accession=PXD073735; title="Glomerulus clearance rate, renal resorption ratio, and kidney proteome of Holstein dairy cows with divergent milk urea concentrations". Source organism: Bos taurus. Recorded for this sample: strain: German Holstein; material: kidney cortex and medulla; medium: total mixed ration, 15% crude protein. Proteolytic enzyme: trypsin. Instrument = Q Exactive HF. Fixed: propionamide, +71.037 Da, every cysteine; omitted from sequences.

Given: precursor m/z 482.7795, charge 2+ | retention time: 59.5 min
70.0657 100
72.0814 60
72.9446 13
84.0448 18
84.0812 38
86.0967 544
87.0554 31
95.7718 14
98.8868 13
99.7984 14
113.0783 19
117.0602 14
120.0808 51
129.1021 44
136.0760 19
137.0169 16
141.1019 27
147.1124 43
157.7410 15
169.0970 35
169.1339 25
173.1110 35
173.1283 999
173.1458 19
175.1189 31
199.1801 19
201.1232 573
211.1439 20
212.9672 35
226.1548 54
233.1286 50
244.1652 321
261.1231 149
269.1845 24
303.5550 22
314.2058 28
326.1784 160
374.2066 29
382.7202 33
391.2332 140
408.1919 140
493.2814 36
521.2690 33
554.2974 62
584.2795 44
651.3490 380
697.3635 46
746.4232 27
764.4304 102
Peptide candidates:
1) SILPYFPK - 99%
Modifications: none | Chemical formula: C49H73N9O11 | Monoisotopic mass: 963.5430 Da | From protein: Angiotensin-converting enzyme (ACE, P12820) | Protein's organism: Bos taurus
Matched peaks: y1 at 147.1124, y2 at 244.1652, y3 at 391.2332, y4 at 554.2974, y5 at 651.3490, y5 2+ at 326.1784, y6 at 764.4304, y6 2+ at 382.7202, b2 at 201.1232, b3 at 314.2058, y1-H2O at 129.1021, y2-H2O at 226.1548, y3-NH3 at 374.2066, a2 at 173.1283, internal-LP at 211.1439, internal-PY-CO at 233.1286, internal-PY at 261.1231, internal-PYF at 408.1919, immonium P at 70.0657, immonium K-NH3 at 84.0812, immonium L/I at 86.0967, immonium F at 120.0808, immonium Y at 136.0760